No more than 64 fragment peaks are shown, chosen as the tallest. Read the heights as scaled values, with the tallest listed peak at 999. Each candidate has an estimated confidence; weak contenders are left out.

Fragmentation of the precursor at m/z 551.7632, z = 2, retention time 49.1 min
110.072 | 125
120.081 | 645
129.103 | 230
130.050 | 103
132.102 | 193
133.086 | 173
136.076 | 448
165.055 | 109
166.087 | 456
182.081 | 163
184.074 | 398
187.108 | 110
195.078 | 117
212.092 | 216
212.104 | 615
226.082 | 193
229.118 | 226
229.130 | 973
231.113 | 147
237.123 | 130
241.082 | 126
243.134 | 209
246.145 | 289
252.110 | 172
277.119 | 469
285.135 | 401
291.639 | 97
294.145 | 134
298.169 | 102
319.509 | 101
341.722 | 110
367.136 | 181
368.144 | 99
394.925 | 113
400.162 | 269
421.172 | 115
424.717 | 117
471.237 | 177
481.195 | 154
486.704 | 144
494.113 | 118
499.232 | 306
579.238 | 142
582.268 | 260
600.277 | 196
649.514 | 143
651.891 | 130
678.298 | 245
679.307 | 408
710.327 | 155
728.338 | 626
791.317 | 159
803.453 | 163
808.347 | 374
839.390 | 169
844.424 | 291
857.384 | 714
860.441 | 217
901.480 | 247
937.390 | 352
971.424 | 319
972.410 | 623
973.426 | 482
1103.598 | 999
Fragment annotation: {"132.102": "y1 +I", "246.145": "y2 +N", "285.135": "b2 +FH", "400.162": "b3 +D", "499.232": "b4 +V", "600.277": "b5 +T", "728.338": "b6 +Q", "857.384": "b7 +E", "971.424": "b8 +N", "229.118": "y2-NH3", "582.268": "b5-H2O", "291.639": "b5-H2O^2", "710.327": "b6-H2O", "471.237": "a4", "110.072": "imm H", "120.081": "imm F"}
Interpretation: FHDVTQENI - 99%
Mods: none
Elemental formula: C48H71N13O17
Share of listed intensity explained: 29%
Protein: Glycine receptor subunit beta (GLRB, P48167)
Residues: 153-161
Organism: Homo sapiens

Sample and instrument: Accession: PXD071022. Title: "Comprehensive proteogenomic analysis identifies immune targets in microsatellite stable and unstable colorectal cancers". Sampled organism(s): Homo sapiens. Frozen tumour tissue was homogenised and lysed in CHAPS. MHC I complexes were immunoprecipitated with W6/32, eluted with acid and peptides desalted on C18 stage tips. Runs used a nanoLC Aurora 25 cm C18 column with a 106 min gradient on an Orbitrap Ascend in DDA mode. The sample: material: primary tumor tissue (colon); clinical group: colorectal adenocarcinoma; extract: HLA class I peptides (W6/32 immunoprecipitation). Note that the peptides were measured with no protease digestion. What were the spectra measured on? Orbitrap Ascend.